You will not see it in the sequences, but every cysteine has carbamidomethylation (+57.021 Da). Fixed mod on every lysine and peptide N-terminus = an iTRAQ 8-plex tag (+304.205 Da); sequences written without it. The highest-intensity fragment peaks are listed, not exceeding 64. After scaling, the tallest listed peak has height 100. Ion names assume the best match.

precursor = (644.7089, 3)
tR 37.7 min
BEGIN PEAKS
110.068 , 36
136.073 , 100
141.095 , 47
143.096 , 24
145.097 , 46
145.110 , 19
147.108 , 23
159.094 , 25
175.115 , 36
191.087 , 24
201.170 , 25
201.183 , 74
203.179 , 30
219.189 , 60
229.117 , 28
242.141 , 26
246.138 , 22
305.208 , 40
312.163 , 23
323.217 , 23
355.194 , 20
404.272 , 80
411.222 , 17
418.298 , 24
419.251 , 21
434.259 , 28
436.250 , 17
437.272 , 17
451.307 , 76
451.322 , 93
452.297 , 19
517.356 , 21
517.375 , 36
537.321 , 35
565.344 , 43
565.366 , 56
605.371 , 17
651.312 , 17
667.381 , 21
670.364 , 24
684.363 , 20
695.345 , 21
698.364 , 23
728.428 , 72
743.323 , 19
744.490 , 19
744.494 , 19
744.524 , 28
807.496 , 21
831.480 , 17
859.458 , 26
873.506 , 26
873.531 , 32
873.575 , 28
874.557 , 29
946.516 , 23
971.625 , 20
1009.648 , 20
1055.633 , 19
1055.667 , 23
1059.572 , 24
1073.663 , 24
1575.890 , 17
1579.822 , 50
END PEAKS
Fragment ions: y1+ +K = 451.322, y2+ +N = 565.366, y3+ +Y = 728.428, y4+ +M = 859.458, y5+ +S = 946.516, y6+ +L = 1059.572, b2+ +VL = 517.356, b4+ +QV = 744.494, b5+ +E = 873.531, b7+ +LS = 1073.663, b7-H2O+ = 1055.633
Proposed sequence: VLQVELSMYNK - 98%
Modifications: only the fixed ones
Elemental formula: C73[13C]14H146N20[15N]2O24S
Calculated mass: 1931.1011 Da
Precursor error: +1.9 ppm
Backbone bonds with an ion: 8 of 10
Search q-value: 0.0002
Observed mass: 1931.105 Da

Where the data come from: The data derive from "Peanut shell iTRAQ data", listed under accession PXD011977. Sample from Arachis hypogaea. Conditions of this sample: run type: fraction series; material: shell; extract: high-pH reversed-phase peptide fraction; itraq channels: mixed treatment conditions. Digestion of the proteins employed trypsin. Acquisition instrument: TripleTOF 5600.